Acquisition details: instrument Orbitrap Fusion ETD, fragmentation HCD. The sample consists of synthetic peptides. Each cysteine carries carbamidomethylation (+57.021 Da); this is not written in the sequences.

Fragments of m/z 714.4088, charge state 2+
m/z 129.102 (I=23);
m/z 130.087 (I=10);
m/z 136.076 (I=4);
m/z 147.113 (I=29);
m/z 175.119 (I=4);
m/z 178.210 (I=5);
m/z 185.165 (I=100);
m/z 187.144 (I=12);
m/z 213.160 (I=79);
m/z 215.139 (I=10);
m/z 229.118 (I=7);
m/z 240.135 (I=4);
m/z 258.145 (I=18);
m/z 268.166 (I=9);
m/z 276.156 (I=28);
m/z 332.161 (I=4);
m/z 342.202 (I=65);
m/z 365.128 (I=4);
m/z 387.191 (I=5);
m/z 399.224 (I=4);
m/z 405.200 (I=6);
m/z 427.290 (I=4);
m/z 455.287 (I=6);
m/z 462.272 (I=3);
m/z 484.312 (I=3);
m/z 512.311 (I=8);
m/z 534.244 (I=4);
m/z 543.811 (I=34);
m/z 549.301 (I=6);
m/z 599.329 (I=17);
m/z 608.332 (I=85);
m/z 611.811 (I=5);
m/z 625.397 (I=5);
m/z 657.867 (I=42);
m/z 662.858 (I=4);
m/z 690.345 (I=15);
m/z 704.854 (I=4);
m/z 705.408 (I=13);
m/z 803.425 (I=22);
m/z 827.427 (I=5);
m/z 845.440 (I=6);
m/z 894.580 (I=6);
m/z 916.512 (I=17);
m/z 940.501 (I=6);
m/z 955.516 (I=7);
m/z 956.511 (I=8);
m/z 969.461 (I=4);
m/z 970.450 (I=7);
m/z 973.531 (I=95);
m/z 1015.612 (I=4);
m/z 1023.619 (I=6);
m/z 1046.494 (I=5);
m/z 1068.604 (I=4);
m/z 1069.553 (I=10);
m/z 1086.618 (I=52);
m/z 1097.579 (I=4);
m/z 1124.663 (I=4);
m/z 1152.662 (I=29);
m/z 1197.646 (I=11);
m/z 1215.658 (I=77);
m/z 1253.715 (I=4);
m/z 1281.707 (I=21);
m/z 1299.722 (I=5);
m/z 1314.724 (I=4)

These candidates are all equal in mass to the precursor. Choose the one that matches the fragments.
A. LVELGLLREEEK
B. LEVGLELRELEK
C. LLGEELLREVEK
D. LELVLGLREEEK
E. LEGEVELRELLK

Candidate A: LVELGLLREEEK.

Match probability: 0.99
What each peak is: a2 (185.165) | y8 (973.531) | y10++ (608.332) | b2 (213.160) | y10 (1215.658) | b3 (342.202) | y9 (1086.618) | y11++ (657.867) | y9++ (543.811) | y1 (147.113) | b10 (1152.662) | y2 (276.156) | y1-H2O (129.102) | y6 (803.425) | b11 (1281.707) | y2-H2O (258.145) | y7 (916.512) | y10-H2O++ (599.329) | y5 (690.345) | precursor-H2O++ (705.408) | y10-H2O (1197.646) | y1-NH3 (130.087) | y8-NH3 (956.511) | b5 (512.311) | y8-H2O (955.516) | internal-VE (229.118) | y3 (405.200) | b4 (455.287) | b8 (894.580) | b9 (1023.619) | b6 (625.397) | y3-H2O (387.191) | y11 (1314.724) | y9-H2O (1068.604) | internal-VELG (399.224) | y4 (534.244) | a4 (427.290) | a10 (1124.663) | a11 (1253.715) | a5 (484.312)